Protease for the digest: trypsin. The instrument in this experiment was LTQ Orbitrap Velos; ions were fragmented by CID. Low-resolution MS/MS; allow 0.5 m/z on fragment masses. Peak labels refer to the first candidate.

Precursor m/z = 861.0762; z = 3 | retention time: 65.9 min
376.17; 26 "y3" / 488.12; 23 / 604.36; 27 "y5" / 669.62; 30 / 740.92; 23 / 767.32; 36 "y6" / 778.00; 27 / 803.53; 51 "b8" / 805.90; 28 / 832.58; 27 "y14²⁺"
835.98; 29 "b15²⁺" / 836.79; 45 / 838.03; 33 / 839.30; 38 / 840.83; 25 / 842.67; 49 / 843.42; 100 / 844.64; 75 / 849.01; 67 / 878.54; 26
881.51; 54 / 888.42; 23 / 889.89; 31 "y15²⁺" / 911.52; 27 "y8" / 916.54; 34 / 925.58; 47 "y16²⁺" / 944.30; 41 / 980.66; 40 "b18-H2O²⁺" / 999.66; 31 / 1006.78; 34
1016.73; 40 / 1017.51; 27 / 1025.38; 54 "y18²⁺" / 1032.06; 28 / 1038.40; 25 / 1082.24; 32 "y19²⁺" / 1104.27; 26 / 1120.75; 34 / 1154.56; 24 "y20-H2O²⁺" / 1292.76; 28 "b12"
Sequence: GVVYISLADNM(+15.99)LYQSGSYEVNSR, 0.99
PTMs: oxidation on M11 | Formula: C112H173N29O39S | Calculated mass: 2580.2166 Da | Intensity explained: 33% | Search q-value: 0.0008 | Residues whose order the peaks leave open: G1-Y4, S6-L7, N10-L12, Y13-S15, G16-S17, E19-V20, N21-R23